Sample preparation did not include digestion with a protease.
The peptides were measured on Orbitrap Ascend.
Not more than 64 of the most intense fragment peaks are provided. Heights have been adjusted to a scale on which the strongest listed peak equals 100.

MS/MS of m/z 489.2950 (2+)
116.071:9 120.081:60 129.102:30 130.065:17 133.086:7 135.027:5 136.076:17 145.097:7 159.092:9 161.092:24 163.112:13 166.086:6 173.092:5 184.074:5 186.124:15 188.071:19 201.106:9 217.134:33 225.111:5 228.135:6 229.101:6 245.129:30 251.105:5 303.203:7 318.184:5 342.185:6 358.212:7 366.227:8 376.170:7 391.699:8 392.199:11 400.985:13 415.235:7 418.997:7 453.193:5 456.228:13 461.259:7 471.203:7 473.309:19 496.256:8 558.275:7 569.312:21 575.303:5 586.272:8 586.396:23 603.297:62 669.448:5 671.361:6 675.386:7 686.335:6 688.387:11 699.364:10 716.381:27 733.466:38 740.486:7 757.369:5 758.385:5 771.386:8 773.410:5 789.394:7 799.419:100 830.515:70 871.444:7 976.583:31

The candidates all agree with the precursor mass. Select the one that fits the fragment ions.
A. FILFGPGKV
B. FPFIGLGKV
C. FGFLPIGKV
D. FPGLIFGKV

FPFIGLGKV, choice B.

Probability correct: 99%
Annotated peaks:
830.515	y(8)+
120.081	F immonium
733.466	y(7)+
217.134	a(2)+
245.129	b(2)+
586.396	y(6)+
473.309	y(5)+
392.199	b(3)+
358.212	internal PFI
675.386	b(6)+
303.203	y(3)+
415.235	internal PFIG
228.135	internal GLG
318.184	internal FIG